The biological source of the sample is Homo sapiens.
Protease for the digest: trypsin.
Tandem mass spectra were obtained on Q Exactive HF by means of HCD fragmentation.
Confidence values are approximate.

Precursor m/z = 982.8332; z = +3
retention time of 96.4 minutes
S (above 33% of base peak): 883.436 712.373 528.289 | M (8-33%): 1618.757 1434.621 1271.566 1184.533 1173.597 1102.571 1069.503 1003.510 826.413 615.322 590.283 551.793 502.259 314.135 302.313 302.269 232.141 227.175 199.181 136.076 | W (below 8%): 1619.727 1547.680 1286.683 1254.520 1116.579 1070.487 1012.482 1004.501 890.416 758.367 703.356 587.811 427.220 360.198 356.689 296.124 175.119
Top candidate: LIPDTLYSVNLVALYSDGEGNPSPAQGR
Estimated probability: 99%
Elemental formula: C130H204N34O44; Theoretical neutral mass: 2945.4771 Da; Intensity explained: 73%; Protein's organism: Homo sapiens; Observed mass: 2945.478 Da; Order taken from the database: P3-N10, L11-V12, A13-L14, P24-A25
Peak assignments: y7 (712.37) | y5 (528.29) | y9 (883.44) | y13 (1271.57) | y11 (1069.50) | y14 (1434.62) | a2 (199.18) | immonium Y (136.08) | y2 (232.14) | y8 (826.41) | y12 (1184.53) | internal PDTLY (590.28) | y16 (1618.76) | y6 (615.32) | internal PDT (314.14) | b2 (227.18) | y3 (360.20) | internal IPDT (427.22) | y10 (1012.48) | b10 (1116.58) | y7++ (356.69) | y1 (175.12) | y13-NH3 (1254.52) | internal PDT-H2O (296.12)